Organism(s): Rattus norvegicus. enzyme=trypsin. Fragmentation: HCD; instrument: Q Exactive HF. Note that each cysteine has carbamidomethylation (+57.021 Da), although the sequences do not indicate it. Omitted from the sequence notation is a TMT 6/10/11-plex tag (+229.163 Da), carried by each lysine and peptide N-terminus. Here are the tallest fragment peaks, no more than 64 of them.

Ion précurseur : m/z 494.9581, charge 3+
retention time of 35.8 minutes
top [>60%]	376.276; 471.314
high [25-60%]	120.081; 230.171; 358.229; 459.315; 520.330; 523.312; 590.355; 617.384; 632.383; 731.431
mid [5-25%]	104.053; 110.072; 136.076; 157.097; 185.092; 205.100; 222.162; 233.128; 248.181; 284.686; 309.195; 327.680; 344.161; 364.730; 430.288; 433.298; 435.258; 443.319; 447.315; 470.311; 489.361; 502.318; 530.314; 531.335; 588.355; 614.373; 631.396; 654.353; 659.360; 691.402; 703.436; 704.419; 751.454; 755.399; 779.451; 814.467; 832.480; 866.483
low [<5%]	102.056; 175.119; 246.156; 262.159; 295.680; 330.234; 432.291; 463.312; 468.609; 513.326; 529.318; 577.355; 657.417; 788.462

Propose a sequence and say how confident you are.
SLTTFSPSGK [99%]

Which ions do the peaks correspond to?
{"y1": 376.276, "y2": 433.298, "y3": 520.330, "y4": 617.384, "y4²⁺": 309.195, "y5": 704.419, "b2": 430.288, "b3": 531.335, "b4": 632.383, "b5": 779.451, "b6": 866.483, "y3-H2O": 502.318, "b3-H2O": 513.326, "b4-H2O": 614.373, "a5": 751.454, "F immonium": 120.081, "whole tag": 230.171}

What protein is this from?
Proteasome subunit alpha type-2 (Psma2, P17220), residues 9 to 18.

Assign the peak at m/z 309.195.
That's y4²⁺ at m/z 309.195, in other words the last 4 residues (PSGK), charge 2+.